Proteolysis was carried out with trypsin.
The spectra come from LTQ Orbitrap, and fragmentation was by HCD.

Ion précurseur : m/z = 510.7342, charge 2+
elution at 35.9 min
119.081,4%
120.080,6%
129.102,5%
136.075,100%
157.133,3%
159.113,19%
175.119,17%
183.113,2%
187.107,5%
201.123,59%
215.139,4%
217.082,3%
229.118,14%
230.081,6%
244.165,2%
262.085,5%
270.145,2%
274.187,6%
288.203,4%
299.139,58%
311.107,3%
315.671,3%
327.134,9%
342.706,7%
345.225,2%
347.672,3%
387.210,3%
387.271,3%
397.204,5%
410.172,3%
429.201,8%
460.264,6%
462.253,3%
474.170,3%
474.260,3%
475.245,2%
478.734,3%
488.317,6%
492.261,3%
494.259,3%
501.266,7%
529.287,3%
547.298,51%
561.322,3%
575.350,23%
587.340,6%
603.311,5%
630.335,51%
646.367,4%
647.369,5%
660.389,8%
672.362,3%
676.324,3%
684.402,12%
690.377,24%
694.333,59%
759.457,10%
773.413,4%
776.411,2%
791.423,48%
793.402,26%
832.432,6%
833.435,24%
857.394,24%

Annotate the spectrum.
Imm-Y = 136.075; y1 = 175.119; y2 = 274.187; a2 = 299.139; YM[Oxidation] internal = 311.107; y5-CH4SO 2+ = 315.671; b2 = 327.134; y5 2+ = 347.672; y6-CH4SO 2+ = 397.204; b3-CH4SO = 410.172; y6 2+ = 429.201; y3 = 460.264; b3 = 474.170; p-CH4SO 2+ = 478.734; y4-H2O = 529.287; y4 = 547.298; y5-CH4SO = 630.335; y5-H2O = 676.324; y5 = 694.333; y6-CH4SO = 793.402; y6 = 857.394

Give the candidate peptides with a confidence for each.
#1 YYM[Oxidation]SWVR 0.99

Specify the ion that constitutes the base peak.
You are looking at Imm-Y at m/z 136.075, which corresponds to the immonium ion of tyrosine.

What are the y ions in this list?
y1, y2, y3, y4, y5 and y6.

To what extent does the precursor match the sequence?
That is an error of +0.4 ppm, since the calculated m/z is 510.7340.

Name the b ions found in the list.
b2 and b3.